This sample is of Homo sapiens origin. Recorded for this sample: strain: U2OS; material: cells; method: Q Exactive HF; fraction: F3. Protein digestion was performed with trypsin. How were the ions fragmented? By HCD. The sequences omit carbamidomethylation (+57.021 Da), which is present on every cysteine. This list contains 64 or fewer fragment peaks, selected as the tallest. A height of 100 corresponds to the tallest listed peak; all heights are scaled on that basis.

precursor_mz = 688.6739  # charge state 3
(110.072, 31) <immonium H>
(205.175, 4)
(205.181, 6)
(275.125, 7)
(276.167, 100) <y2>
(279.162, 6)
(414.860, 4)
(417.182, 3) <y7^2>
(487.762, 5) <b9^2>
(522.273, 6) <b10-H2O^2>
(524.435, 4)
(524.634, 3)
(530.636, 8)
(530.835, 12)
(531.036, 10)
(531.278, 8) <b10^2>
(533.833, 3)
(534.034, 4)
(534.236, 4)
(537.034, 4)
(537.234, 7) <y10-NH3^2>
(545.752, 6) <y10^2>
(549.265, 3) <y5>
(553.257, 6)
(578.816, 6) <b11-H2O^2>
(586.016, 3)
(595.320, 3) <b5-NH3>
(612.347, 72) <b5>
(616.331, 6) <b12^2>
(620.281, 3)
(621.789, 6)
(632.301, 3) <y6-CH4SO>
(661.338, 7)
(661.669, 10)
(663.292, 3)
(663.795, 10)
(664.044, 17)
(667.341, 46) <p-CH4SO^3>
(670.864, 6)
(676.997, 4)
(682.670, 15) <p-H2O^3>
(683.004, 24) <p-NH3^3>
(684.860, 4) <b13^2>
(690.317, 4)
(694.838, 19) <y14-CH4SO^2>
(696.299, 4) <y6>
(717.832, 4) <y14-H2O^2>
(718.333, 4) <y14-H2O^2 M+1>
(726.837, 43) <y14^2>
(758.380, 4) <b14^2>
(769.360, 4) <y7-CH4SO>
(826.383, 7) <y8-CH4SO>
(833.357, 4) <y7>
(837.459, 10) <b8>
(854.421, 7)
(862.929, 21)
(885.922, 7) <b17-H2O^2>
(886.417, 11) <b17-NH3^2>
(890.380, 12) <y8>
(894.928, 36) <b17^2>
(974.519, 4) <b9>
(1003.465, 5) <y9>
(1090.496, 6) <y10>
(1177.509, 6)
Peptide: QIVRDPGAHSLGHM[+15.9949]SADTR - near certain
PTMs: oxidation on M14 | Chemical formula: C84H138N30O29S | Calculated mass: 2062.9967 Da | Precursor mass error: +1.5 ppm | Share of listed intensity explained: 74% | Bond coverage: 9 of 18 | Taxon: Homo sapiens | Neutral mass: 2063.000 Da | Order not fixed by the main ion series: Q1-D5, P6-A8, S15-D17, T18-R19